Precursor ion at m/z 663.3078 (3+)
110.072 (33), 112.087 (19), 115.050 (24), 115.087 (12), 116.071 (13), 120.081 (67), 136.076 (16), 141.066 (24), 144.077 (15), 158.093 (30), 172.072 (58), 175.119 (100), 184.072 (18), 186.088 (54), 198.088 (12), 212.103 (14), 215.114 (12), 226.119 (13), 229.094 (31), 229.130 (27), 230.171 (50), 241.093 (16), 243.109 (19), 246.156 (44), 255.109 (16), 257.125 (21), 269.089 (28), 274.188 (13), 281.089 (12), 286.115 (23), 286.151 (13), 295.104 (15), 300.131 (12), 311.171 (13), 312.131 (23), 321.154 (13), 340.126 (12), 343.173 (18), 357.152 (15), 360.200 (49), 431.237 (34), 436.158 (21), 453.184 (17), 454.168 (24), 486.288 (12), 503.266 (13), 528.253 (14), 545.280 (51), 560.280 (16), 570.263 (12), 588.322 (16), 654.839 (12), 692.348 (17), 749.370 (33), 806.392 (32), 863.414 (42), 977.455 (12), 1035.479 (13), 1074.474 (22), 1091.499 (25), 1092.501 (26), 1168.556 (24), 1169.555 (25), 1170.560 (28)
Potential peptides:
  NGGGAGGVAGGAAGGNGGGFNAGGAR (very strong)
PTMs: none
Calculated mass: 1986.9005 Da
Precursor mass error: +0.6 ppm
Cleavages seen: 16 of 25
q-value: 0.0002
Observed mass: 1986.902 Da
Order taken from the database: N1-G2, G6-V8, A9-A13
Ion assignments: {"112.087": "Imm-R-NH3", "115.050": "internal GG", "120.081": "Imm-F", "144.077": "a2", "158.093": "y1-NH3", "172.072": "b2", "175.119": "y1", "186.088": "internal NA", "229.094": "b3", "229.130": "y2-NH3", "243.109": "internal NAG", "246.156": "y2", "257.125": "internal AGGA", "269.089": "b4-NH3", "286.115": "b4", "286.151": "y3-NH3", "300.131": "internal AGGN", "340.126": "b5-NH3", "343.173": "y4-NH3", "357.152": "b5", "360.200": "y4", "431.237": "y5", "453.184": "b7-H2O", "454.168": "b7-NH3", "528.253": "y6-NH3", "545.280": "y6", "570.263": "b8", "692.348": "y7", "749.370": "y8", "806.392": "y9", "863.414": "y10", "977.455": "y11", "1074.474": "y13-NH3", "1091.499": "y13", "1092.501": "y13 13C"}

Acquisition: The sample was sourced from Drosophila melanogaster. The sample: extract: iPOND streptavidin pull-down of EdU-labelled nascent chromatin; multiplexed conditions: EdU pulse and thymidine chase replicates. The protease here was trypsin. The fragments were produced by HCD.